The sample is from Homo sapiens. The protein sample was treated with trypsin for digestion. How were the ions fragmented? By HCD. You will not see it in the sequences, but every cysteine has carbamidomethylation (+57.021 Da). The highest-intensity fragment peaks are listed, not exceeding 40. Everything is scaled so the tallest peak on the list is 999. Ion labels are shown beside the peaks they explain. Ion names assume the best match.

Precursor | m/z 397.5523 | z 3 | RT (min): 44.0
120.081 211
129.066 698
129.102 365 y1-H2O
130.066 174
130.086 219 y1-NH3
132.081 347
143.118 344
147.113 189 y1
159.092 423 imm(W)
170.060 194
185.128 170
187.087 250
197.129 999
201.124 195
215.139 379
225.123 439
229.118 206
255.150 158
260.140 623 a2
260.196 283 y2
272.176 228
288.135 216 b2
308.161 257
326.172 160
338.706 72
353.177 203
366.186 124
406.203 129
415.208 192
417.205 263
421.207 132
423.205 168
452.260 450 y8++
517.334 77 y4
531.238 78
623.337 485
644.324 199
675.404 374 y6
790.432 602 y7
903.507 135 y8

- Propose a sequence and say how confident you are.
  1. TWLDSAKEIK: 0.99

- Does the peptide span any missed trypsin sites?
  Number missed: 1, directly after K7.

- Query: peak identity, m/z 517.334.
  m/z 517.334 represents y4, namely the last 4 residues (KEIK), charge 1+.